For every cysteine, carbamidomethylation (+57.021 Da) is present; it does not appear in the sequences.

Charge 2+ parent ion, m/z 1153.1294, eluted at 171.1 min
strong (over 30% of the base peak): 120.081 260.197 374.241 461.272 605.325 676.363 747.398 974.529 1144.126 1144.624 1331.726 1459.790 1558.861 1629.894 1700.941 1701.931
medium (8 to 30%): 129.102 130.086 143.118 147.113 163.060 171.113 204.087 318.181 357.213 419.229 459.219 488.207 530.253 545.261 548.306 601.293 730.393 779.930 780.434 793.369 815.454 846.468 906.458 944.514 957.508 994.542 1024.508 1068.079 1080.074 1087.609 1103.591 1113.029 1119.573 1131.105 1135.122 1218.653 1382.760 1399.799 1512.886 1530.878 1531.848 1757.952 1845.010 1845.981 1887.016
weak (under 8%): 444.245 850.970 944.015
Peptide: VAFTGSTEIGRVIQVAAGSSNLK
Confidence in the match: confident, 99%
Formula: C100H169N29O33
Monoisotopic mass: 2304.2438 Da
Precursor error: +0.2 ppm
Intensity explained: 87%
Bonds covered: 18 of 22
Protein: Aldehyde dehydrogenase, mitochondrial (ALDH2, P05091)
Protein positions: 258-280
Taxon: Homo sapiens
Order not fixed by the main ion series: G5-E8, G10-R11
Fragment ions: 120.081 -> imm. F, 129.102 -> y1-H2O, 130.086 -> y1-NH3, 143.118 -> a2, 147.113 -> y1, 171.113 -> b2, 260.197 -> y2, 318.181 -> b3, 357.213 -> y3-NH3, 374.241 -> y3, 419.229 -> b4, 444.245 -> y4-NH3, 461.272 -> y4, 548.306 -> y5, 605.325 -> y6, 676.363 -> y7, 730.393 -> b14++, 747.398 -> y8, 779.930 -> b15++, 780.434 -> b15++ 13C, 793.369 -> b8, 815.454 -> b16++, 846.468 -> y9, 850.970 -> b17++, 906.458 -> b9, 944.015 -> y19++, 944.514 -> y19++ 13C, 957.508 -> y10-NH3, 974.529 -> y10, 994.542 -> y20++, 1068.079 -> y21++, 1080.074 -> b22++, 1087.609 -> y11, 1103.591 -> y22++, 1119.573 -> b11, 1144.126 -> parent-H2O++, 1144.624 -> parent-NH3++, 1218.653 -> b12, 1331.726 -> b13, 1382.760 -> y14-NH3, 1399.799 -> y14, 1459.790 -> b14, 1512.886 -> y15, 1558.861 -> b15, 1629.894 -> b16, 1700.941 -> b17, 1701.931 -> b17 13C, 1757.952 -> b18, 1887.016 -> y19

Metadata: Sample source (organism): Homo sapiens. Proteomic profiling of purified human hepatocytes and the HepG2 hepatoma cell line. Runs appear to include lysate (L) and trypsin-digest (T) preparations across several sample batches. The proteins underwent trypsin digestion. Fragmented using HCD.